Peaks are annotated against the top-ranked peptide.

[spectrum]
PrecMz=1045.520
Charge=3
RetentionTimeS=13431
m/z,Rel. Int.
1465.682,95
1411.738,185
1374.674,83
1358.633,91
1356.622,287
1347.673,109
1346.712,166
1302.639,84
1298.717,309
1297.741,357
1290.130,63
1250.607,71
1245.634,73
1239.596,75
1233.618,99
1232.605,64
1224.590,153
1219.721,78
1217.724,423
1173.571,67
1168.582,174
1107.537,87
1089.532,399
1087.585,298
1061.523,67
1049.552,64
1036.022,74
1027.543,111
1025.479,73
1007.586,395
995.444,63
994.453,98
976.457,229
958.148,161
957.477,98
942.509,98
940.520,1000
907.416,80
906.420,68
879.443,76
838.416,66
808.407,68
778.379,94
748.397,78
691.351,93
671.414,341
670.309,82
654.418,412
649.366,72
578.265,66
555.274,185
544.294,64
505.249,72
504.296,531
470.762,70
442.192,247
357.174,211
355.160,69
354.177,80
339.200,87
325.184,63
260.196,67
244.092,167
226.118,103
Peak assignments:
- y6, 671.414
- y9, 940.520
- y9^2, 470.762
- y10, 1087.585
- y10^2, 544.294
- y12, 1297.741
- y12^2, 649.366
- y13, 1411.738
- y22^2, 1168.582
- y23^2, 1232.605
- y24^2, 1290.130
- b4, 442.192
- b5, 555.274
- b6, 670.309
- b10-H2O, 995.444
- b13-H2O, 1250.607
- internal-NPL, 325.184
- internal-PQE, 355.160
- internal-LDQ, 357.174
Shortlist:
* SPQELDQGTGAALC[Carbamidomethyl]FFNPLFPGDLGPTKR at M+1 [strong, 90%]
Elemental formula: C140H213N37O43S; Organism: Homo sapiens; Order taken from the database: S1-E4, G8-F16, P18-L19, P21-D23, L24-R29

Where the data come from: Source organism: Homo sapiens. The sample: material: glioblastoma cell line cells. Fragmentation: HCD.